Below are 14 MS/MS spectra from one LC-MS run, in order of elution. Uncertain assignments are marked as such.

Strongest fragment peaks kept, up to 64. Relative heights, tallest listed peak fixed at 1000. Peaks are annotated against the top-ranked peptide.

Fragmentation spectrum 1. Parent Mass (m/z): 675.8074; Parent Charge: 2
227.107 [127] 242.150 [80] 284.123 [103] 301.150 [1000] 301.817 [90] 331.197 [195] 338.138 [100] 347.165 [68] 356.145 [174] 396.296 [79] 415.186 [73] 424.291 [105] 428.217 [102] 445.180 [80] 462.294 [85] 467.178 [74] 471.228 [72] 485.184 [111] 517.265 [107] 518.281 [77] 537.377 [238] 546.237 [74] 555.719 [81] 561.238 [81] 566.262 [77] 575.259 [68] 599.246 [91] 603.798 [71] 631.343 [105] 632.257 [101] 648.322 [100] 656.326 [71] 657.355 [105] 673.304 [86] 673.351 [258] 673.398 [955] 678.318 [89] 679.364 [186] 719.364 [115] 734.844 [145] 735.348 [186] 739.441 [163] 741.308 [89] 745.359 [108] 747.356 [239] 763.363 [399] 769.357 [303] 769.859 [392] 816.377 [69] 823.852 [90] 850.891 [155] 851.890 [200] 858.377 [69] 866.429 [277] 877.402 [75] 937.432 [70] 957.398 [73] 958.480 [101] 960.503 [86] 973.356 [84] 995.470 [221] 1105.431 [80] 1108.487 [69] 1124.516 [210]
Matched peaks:
866.429: y7
995.470: y8
1124.516: y9
356.145: b3
227.107: b2
719.364: y6
485.184: b4
632.257: b5
338.138: b3-H2O
648.322: y5
467.178: b4-H2O
Top hit: [Delta:H(2)C(2)]-EAEEFAEEDKK (prob. 0.70)

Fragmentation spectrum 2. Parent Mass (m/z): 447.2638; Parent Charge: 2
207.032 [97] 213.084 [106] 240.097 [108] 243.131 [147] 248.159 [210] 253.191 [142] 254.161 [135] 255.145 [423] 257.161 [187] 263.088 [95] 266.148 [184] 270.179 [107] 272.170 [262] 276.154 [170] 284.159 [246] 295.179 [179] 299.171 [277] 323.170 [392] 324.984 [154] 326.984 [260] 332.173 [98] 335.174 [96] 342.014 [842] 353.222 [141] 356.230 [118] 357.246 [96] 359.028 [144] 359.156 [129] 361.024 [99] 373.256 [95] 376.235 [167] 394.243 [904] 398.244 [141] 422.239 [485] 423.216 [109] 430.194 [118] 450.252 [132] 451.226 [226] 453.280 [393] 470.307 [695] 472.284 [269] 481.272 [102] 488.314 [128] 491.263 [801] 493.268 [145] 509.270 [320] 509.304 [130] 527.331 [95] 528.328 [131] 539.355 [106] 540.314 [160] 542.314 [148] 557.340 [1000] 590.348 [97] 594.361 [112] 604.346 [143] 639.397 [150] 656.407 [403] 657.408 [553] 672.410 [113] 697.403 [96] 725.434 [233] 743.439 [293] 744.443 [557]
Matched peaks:
394.243: a4
491.263: b5-H2O
422.239: b4
255.145: y2-NH3
509.270: b5
472.284: y4
272.170: y2
604.346: b6-H2O
254.161: y2-H2O
481.272: a5
697.403: y6
Top hit: PVQPSLPR (prob. 0.90)
Modified residues: none

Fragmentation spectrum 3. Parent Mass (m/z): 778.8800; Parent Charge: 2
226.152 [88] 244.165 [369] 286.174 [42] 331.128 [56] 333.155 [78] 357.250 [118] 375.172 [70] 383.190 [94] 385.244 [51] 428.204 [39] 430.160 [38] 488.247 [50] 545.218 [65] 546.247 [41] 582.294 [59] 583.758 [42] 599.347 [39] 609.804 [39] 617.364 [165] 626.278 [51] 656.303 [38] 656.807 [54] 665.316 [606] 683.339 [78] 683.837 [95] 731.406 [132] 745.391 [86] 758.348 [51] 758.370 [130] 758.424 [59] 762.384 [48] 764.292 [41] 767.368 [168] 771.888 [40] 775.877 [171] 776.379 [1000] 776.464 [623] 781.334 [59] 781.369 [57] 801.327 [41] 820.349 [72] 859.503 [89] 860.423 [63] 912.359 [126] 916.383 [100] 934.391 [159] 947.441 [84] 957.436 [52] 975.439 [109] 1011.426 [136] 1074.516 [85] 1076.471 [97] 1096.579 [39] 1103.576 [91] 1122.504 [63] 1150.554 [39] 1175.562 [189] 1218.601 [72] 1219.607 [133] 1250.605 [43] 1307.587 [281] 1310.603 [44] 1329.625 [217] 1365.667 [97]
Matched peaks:
665.316: y11²⁺
1329.625: y11
1175.562: y9
947.441: y7
656.807: y11-NH3²⁺
Top hit: NIPGVEENC[Carbamidomethyl]HFLK (prob. 0.65)

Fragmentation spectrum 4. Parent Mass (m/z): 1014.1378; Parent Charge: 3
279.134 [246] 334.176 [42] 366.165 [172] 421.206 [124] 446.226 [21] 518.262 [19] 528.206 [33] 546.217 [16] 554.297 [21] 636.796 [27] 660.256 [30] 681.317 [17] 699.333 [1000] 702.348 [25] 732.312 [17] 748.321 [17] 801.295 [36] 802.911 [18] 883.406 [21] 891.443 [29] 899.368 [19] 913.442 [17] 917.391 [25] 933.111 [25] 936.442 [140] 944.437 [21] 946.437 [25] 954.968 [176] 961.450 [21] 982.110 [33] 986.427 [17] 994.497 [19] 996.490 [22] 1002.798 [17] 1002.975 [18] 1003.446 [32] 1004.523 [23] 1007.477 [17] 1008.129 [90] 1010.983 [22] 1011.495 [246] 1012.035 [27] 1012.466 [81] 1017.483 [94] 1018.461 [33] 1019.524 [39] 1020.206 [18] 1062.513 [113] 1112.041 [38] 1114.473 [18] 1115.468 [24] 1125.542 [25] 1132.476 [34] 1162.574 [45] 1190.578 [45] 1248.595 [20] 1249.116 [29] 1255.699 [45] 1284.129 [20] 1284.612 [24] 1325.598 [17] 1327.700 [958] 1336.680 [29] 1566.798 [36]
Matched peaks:
954.968: y18²⁺
1062.513: y20²⁺
1008.129: parent-H2O³⁺
1162.574: y22²⁺
1112.041: y21²⁺
801.295: b10-NH3
1132.476: b13
528.206: b7-NH3
660.256: b8
891.443: y8
946.437: y18-NH3²⁺
917.391: b11
1115.468: b13-NH3
1004.523: y9
446.226: y8²⁺
1248.595: y24²⁺
1284.129: y25²⁺
899.368: b11-H2O
1114.473: b13-H2O
986.427: b12-H2O
Top hit: NGASGSAN[Deamidated]GTVSQPSAQGSFTELPSHNPSPR (prob. 0.45) / N[Deamidated]GASGSANGTVSQPSAQGSFTELPSHNPSPR (prob. 0.35)
These differ only in where the modification sits.

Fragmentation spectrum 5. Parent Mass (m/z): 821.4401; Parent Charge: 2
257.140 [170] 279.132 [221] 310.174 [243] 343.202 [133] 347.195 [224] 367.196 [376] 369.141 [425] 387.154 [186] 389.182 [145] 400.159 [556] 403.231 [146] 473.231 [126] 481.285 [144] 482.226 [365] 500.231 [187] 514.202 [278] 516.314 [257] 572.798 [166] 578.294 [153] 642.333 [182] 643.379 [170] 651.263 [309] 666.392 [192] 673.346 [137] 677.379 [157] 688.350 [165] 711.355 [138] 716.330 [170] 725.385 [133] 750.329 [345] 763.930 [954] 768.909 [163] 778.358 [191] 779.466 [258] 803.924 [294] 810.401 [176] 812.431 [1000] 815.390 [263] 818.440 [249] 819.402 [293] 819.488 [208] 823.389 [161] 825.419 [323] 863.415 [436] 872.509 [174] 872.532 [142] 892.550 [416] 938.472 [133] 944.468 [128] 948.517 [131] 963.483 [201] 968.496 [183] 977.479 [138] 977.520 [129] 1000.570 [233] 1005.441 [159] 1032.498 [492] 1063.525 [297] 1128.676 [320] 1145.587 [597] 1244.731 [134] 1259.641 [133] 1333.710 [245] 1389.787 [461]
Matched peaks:
812.431: parent-H2O²⁺
763.930: y13²⁺
400.159: b3
1389.787: y12
863.415: b7
892.550: y8
367.196: y3
750.329: b6
1128.676: y10
651.263: b5
1063.525: b9
514.202: b4
779.466: y7
310.174: y2
572.798: b10-H2O²⁺
Top hit: DHFNHVILSVLGYK (prob. 0.99)
Modified residues: none

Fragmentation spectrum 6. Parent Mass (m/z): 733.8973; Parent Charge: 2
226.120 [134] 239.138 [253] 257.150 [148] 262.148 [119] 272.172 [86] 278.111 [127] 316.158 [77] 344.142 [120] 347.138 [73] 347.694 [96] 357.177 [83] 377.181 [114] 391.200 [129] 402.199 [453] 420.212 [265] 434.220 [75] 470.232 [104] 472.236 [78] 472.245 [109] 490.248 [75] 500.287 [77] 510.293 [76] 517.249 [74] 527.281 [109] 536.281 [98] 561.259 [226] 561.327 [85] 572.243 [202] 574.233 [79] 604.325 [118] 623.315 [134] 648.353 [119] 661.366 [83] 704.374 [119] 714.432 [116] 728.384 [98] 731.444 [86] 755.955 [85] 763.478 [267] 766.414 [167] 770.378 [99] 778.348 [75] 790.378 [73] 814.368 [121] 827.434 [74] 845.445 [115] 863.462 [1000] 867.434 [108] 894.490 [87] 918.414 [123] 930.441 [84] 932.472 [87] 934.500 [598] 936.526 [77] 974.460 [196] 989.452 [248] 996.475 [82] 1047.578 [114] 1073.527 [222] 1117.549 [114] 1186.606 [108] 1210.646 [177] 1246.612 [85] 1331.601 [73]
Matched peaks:
863.462: y8
934.500: y9
402.199: b3-H2O
420.212: b3
239.138: b2-H2O
1210.646: y11
766.414: y7
257.150: b2
226.120: internal PAG
604.325: b5
845.445: y8-H2O
1047.578: y10
510.293: y4
Top hit: [Acetyl]-ITYIAPAGQYSLK (prob. 0.85)
Modified residues: acetylation on the N-terminus

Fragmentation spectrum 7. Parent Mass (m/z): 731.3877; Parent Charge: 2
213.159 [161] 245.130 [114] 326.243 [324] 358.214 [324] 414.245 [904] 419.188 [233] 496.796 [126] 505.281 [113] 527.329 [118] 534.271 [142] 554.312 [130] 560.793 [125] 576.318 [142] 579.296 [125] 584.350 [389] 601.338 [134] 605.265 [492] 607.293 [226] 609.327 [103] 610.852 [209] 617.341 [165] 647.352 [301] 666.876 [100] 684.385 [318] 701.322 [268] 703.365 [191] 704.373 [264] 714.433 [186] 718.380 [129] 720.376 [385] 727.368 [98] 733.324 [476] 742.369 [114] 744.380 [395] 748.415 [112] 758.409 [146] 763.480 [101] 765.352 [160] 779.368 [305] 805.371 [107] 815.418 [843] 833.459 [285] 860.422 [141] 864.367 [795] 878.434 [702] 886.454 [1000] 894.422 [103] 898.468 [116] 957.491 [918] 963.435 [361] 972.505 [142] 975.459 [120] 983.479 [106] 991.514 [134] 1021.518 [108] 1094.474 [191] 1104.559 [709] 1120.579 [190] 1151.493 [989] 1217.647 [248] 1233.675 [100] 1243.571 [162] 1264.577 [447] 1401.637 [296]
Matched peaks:
886.454: y9
957.491: y10
414.245: y4
815.418: y8
1104.559: y11
878.434: b8
744.380: y7
584.350: y6
358.214: b3
647.352: b6
1217.647: y12
576.318: b5
860.422: b8-H2O
527.329: y5
245.130: b2
505.281: b4
609.327: y12²⁺
Top hit: MLLFAAAC[Carbamidomethyl]GIPAAR (prob. 0.99)
Modified residues: carbamidomethylation on C8

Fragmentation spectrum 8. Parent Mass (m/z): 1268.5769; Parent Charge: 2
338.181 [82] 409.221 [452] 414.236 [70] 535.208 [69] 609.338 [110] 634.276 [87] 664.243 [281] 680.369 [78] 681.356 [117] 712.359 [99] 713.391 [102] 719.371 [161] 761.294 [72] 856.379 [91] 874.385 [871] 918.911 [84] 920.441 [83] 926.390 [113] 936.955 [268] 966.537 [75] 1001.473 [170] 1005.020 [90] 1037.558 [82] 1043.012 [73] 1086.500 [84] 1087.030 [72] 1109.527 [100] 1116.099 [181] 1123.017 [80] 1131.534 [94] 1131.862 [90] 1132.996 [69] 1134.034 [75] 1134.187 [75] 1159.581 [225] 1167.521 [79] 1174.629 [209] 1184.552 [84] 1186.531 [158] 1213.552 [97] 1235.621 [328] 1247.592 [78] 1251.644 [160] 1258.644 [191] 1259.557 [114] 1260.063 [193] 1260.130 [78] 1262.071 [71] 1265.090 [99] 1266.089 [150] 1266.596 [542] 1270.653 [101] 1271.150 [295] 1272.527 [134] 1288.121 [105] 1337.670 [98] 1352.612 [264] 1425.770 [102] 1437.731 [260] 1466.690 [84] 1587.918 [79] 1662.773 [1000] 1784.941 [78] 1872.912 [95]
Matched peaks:
1662.773: y15
874.385: b7
409.221: y3
664.243: b5
936.955: y17²⁺
1352.612: y12
1260.063: parent-NH3²⁺
1001.473: y18²⁺
1259.557: parent-H2O²⁺
609.338: y5
1109.527: y10
1872.912: y17
856.379: b7-H2O
1184.552: b10
338.181: y2
1167.521: b10-NH3
680.369: y6
761.294: b6
535.208: b4
Top hit: [Acetyl]-ETFDEPIPNVNEGEENASIAYR (prob. 0.35)

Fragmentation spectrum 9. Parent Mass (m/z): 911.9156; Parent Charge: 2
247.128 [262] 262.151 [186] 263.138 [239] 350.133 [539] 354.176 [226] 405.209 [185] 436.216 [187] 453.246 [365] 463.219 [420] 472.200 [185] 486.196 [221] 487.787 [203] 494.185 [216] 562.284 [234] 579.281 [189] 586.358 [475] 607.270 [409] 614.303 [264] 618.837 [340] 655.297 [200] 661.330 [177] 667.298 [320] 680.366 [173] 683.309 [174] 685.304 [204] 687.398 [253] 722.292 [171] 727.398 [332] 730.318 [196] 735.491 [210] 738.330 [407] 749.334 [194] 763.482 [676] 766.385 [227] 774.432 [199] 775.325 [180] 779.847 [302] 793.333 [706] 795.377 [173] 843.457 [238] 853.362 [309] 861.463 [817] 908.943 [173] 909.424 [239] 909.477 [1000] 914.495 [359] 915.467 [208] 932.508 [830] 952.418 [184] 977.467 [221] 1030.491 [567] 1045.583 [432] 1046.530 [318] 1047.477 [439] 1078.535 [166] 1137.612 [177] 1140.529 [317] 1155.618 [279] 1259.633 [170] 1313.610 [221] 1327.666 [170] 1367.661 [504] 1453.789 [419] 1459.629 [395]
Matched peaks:
793.333: b7
1030.491: y9
607.270: b5
1459.629: b13-H2O
247.128: y2
494.185: b4
775.325: b7-H2O
722.292: b6
Top hit: SYQDLDAPEEEVTVID (prob. 0.85)
Modified residues: none

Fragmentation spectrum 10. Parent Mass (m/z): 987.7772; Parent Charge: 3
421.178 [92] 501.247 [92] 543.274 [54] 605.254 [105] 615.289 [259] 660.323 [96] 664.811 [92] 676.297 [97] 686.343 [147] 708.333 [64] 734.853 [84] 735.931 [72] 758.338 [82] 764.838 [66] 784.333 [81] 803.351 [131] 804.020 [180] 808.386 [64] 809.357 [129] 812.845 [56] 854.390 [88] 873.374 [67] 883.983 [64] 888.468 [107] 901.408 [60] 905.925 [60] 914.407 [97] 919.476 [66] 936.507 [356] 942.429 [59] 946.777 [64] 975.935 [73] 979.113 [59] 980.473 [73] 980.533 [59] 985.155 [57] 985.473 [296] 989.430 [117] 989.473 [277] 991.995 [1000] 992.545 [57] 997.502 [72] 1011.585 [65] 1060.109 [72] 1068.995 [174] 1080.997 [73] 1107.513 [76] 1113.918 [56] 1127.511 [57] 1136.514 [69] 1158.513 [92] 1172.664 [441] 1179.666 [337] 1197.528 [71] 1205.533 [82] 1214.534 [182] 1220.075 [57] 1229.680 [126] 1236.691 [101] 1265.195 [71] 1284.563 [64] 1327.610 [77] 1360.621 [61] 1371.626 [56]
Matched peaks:
1214.534: b24²⁺
1068.995: b21²⁺
421.178: y4
1158.513: b11
1205.533: b24-H2O²⁺
784.333: b7-H2O
873.374: b8
764.838: y15-H2O²⁺
Top hit: EVEDSELADVAAVSAGNNHEVGSM[Oxidation]IAEAM (prob. 0.55)

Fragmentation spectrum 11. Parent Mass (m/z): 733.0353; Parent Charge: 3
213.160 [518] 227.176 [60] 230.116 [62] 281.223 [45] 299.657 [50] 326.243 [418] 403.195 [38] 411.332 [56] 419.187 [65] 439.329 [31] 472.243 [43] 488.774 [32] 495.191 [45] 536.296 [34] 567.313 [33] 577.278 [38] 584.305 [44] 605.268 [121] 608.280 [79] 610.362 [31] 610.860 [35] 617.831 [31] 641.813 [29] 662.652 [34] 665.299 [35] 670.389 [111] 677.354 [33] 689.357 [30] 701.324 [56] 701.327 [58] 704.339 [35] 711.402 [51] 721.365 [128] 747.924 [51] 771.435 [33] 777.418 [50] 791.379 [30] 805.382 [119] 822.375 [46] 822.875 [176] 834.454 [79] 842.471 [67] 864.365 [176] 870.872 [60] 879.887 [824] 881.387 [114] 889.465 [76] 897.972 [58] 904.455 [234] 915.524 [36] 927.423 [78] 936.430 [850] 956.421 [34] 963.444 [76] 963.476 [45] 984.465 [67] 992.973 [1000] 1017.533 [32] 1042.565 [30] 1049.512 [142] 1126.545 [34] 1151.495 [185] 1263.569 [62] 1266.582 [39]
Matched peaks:
992.973: y16²⁺
936.430: y15²⁺
879.887: y14²⁺
213.160: b2
326.243: b3
1151.495: y9
864.365: y6
1049.512: y17²⁺
605.268: y4
927.423: y15-H2O²⁺
963.444: y7
984.465: y16-NH3²⁺
419.187: y3
227.176: internal LL
411.332: a4
701.324: y11²⁺
822.375: y13²⁺
439.329: b4
617.831: b11²⁺
Top hit: VLLLN[Deamidated]NQHLGMVMQWEDR (prob. 0.55) / VLLLNN[Deamidated]QHLGMVMQWEDR (prob. 0.35) / VLLLNNQ[Deamidated]HLGMVMQWEDR (prob. 0.05)
These differ only in where the modification sits.

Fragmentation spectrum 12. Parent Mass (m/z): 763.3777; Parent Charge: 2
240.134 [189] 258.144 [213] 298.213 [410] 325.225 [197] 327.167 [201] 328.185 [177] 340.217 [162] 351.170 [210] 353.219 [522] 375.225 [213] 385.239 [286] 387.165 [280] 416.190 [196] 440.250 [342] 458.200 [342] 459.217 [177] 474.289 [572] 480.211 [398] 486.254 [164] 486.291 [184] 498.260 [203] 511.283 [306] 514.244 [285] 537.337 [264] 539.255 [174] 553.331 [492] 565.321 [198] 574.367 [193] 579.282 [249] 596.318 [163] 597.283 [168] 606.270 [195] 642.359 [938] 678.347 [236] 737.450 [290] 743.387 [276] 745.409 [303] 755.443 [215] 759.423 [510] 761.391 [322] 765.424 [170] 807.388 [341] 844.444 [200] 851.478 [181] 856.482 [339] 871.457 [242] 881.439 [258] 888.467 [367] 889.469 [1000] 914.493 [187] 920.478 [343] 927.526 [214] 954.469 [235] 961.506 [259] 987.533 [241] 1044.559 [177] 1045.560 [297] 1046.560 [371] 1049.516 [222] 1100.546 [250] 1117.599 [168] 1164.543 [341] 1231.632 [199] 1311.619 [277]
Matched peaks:
480.211: y4
920.478: y8
807.388: y7
1164.543: y10
1311.619: y11
743.387: y7-CH4SO
1100.546: y10-CH4SO
579.282: y5
678.347: y6
1049.516: y9
351.170: y3
606.270: b5
459.217: b4-H2O
Top hit: TLFN[Deamidated]ELEVVEGM[Oxidation]K (prob. 0.99)
Modified residues: deamidation on N4 and oxidation on M12

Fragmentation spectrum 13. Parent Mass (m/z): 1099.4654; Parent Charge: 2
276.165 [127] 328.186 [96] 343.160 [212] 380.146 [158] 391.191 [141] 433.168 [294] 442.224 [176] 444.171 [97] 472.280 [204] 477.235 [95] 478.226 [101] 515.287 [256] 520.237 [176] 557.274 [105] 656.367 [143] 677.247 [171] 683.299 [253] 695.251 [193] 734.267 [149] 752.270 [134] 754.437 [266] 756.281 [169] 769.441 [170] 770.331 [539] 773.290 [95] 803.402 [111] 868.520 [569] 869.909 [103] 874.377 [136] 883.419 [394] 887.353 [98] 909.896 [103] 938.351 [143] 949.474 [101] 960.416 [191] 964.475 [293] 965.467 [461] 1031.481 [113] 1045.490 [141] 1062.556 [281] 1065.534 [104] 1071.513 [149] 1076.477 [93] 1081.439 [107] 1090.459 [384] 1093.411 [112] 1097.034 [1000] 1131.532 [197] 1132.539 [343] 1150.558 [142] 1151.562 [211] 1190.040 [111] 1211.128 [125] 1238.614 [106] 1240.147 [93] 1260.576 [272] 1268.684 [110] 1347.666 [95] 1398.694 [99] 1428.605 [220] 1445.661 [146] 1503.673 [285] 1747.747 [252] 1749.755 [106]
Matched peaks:
770.331: y6
883.419: y7
1090.459: parent-H2O²⁺
433.168: b4-H2O
1503.673: y12
1260.576: y10
683.299: y5
1747.747: y14
1428.605: b12
1131.532: y9
695.251: b6
960.416: y16²⁺
520.237: y4
677.247: b6-H2O
380.146: b3
734.267: b7-H2O
938.351: b8
391.191: y3
874.377: y14²⁺
752.270: b7
276.165: y2
909.896: y15²⁺
Top hit: DYTAN[Deamidated]EGWETFLSYEDTR (prob. 0.98)
Modified residues: deamidation on N5

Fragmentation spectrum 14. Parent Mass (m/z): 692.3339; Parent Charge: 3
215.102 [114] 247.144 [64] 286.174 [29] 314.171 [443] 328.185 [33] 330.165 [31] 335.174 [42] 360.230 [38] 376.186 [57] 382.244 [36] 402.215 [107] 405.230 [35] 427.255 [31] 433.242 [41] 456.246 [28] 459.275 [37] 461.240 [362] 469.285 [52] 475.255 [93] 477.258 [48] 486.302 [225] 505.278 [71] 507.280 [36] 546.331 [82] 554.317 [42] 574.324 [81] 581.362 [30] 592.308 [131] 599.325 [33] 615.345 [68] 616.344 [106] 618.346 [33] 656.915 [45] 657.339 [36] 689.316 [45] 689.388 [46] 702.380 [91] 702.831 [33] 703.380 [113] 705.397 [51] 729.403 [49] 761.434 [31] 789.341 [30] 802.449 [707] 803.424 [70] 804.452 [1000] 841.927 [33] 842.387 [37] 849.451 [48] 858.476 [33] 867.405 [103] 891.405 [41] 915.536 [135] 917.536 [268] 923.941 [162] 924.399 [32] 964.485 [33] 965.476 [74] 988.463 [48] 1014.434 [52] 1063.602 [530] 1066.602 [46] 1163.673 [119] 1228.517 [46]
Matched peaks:
486.302: y4
923.941: y16²⁺
867.405: y15²⁺
702.380: y6
615.345: y5
469.285: y4-NH3
988.463: y17²⁺
849.451: y7
964.485: y8
702.831: y12²⁺
Top hit: VEIESLFDGVDFSEPLTR with a sodium ion in place of a proton (+21.982 Da); the site is not settled (prob. 0.40)

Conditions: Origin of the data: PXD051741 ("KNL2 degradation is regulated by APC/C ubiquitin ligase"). The analysed material came from Arabidopsis thaliana. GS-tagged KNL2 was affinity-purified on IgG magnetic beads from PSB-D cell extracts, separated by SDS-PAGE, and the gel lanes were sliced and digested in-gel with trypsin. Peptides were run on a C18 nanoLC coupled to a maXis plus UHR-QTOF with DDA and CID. Sample conditions: extract: IgG bead affinity purification, in-gel tryptic digest. The digesting enzyme was trypsin. Instrument used: maXis.